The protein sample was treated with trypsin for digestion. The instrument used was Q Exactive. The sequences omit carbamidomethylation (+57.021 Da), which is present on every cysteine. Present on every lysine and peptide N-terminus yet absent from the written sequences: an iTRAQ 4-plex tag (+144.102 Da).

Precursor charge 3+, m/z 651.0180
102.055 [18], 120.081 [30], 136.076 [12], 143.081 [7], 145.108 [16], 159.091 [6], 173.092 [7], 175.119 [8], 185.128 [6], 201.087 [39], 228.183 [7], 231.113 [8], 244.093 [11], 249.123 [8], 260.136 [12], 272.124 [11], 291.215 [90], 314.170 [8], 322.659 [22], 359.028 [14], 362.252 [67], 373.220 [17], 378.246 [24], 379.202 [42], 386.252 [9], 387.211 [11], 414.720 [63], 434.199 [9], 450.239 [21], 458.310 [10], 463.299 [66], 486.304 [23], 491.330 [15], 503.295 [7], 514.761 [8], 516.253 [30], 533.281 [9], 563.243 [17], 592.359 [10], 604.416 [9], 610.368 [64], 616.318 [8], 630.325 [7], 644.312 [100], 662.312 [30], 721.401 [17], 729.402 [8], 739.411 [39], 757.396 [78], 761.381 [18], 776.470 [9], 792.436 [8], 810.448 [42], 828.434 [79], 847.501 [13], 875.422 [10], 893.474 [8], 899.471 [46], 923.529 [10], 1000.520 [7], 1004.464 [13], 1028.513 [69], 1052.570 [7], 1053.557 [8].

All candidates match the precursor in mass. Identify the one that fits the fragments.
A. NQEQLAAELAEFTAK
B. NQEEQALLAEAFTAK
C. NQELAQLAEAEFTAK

The peptide is NQEQLAAELAEFTAK (A).

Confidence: high, 99%
Fragment ions: 291.215 = y1; 362.252 = y2; 463.299 = y3; 610.368 = y4; 739.411 = y5; 810.448 = y6; 923.529 = y7; 1052.570 = y8; 387.211 = b2; 516.253 = b3; 644.312 = b4; 757.396 = b5; 828.434 = b6; 899.471 = b7; 1028.513 = b8; 592.359 = y4-H2O; 721.401 = y5-H2O; 792.436 = y6-H2O; 616.318 = a4; 729.402 = a5; 1000.520 = a8; 143.081 = internal AA; 173.092 = internal TA; 185.128 = internal LA; 201.087 = internal AE; 231.113 = internal FT-H2O; 249.123 = internal FT; 272.124 = internal AAE; 314.170 = internal AEL; 102.055 = imm E; 120.081 = imm F; 145.108 = intact tag